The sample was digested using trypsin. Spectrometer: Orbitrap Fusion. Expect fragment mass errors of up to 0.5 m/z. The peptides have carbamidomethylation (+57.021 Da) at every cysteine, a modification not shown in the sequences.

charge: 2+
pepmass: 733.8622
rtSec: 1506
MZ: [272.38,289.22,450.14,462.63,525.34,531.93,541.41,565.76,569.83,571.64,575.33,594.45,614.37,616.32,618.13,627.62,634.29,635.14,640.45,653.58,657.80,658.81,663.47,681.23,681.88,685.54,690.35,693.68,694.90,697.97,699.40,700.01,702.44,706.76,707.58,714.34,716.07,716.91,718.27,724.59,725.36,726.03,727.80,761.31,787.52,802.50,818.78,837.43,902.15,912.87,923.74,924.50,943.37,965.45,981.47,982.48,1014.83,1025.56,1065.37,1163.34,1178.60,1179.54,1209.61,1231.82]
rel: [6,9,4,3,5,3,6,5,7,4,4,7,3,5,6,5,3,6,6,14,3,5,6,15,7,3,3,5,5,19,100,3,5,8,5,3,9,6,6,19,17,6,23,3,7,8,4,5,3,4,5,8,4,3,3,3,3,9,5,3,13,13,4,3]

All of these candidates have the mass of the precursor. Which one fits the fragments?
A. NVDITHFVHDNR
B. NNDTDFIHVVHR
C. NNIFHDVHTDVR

The answer is A. For the b and y ions, the match counts are 11 for A, 1 for B and 2 for C.

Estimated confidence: almost certain, 99%
Ions assigned:
289.22	y2
525.34	b5-H2O
541.41	y4
569.83	y9++
640.45	y5
787.52	y6
924.50	y7
1025.56	y8
1178.60	b10